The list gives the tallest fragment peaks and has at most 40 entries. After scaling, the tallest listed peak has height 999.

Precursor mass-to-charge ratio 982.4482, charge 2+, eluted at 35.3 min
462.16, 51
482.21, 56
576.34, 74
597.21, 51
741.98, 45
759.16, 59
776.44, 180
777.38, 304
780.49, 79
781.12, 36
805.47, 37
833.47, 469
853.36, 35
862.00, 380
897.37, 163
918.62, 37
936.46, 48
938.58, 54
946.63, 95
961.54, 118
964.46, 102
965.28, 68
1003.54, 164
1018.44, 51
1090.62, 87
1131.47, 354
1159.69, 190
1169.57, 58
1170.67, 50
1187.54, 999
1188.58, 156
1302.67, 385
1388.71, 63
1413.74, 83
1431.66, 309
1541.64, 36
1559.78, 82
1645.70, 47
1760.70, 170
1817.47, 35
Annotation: y4 at 462.16, y5 at 576.34, y7 at 776.44, b7 at 777.38, y15^2+ at 780.49, y8 at 833.47, y16^2+ at 862.00, y17^2+ at 897.37, y9 at 946.63, b9 at 961.54, y10 at 1003.54, b10 at 1018.44, y11 at 1090.62, b11 at 1131.47, y12-H2O at 1169.57, y12 at 1187.54, y13 at 1302.67, b14 at 1388.71, y14-H2O at 1413.74, y14 at 1431.66, y15-H2O at 1541.64, y15 at 1559.78, b16 at 1645.70, b17 at 1760.70
Match: GIAYQEDPSGLGGE[Methyl]NE[Methyl]DGK
How sure: probable, 85%
Modified residues: methylation on E14 and methylation on E16
Bond coverage: 15 of 18

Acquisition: This sample is of Verticillium longisporum origin. Conditions of this sample: strain: Vl43; material: culture supernatant (exoproteome); medium: simulated xylem medium; time: 4 days in test medium after 4 days pre-culture. Enzyme used for proteolysis: trypsin. Run on LTQ Orbitrap Velos, fragmented with CID. Fragment m/z values are accurate only to about 0.5.